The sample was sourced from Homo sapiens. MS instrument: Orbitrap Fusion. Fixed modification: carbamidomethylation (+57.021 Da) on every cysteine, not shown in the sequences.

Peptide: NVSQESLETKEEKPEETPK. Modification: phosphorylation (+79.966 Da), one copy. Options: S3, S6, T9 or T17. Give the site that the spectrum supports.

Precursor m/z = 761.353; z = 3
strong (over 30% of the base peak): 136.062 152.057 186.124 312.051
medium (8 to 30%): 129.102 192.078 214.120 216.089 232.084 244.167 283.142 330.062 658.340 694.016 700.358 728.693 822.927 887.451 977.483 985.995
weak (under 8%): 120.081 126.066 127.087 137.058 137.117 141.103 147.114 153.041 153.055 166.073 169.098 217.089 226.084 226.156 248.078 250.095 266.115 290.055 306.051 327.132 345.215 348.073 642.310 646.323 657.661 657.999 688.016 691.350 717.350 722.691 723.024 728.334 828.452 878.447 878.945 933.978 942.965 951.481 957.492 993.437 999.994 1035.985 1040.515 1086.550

The peptide is NVS[+79.9663]QESLETKEEKPEETPK; the site is S3. The modification must be on S3, not on S6, to fit y14++ at 822.927, y15++ at 887.451 and y16++ at 951.481. When tested against y11++ at 658.340, y14++ at 822.927 and y15++ at 887.451, the placement at S3 holds and the placement at T9 does not. Evidence: y11++ at 658.340, y6+ at 700.358 and y14++ at 822.927. Fits S3. Does not fit T17.

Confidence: fairly confident, 95%
Fragment ions: 129.102 y1-H2O+ | 147.114 y1+ | 186.124 a2+ | 214.120 b2+ | 226.156 y2-H2O+ | 244.167 y2+ | 283.142 b3-H3PO4+ | 345.215 y3+ | 658.340 y11++ | 700.358 y6+ | 728.693 parent-H3PO4+++ | 822.927 y14++ | 828.452 y7+ | 878.447 y15-H2O++ | 878.945 y15-NH3++ | 887.451 y15++ | 942.965 y16-NH3++ | 951.481 y16++ | 957.492 y8+ | 985.995 y17-H3PO4++ | 1086.550 y9+